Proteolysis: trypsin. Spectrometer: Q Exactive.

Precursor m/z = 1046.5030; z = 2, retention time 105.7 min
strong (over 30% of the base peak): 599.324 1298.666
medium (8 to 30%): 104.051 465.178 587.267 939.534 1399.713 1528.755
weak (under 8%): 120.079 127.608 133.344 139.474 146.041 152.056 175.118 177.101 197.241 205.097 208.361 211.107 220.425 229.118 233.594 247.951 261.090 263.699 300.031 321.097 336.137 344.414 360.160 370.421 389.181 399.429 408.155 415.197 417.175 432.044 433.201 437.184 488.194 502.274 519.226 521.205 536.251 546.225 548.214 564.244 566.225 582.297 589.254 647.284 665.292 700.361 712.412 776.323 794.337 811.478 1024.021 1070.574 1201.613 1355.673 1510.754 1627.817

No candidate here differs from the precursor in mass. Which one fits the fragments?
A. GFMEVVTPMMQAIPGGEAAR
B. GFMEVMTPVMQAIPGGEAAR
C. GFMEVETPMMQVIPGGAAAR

Answer: C
In terms of matched b and y ions, the counts are 7 for A, 7 for B and 18 for C.

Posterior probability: 0.99
Fragment assignments:
104.051,immonium M
120.079,immonium F
175.118,y1
177.101,a2
205.097,b2
211.107,int. EV-H2O
229.118,int. EV
261.090,int. ME
336.137,b3
360.160,int. MEV
408.155,int. FME
437.184,a4
465.178,b4
502.274,y6
536.251,a5
564.244,b5
582.297,y7-NH3
587.267,int. PMMQV
599.324,y7
700.361,y14^2
712.412,y8
776.323,b7-H2O
794.337,b7
811.478,y9
939.534,y10
1070.574,y11
1201.613,y12
1298.666,y13
1399.713,y14
1510.754,y15-H2O
1528.755,y15
1627.817,y16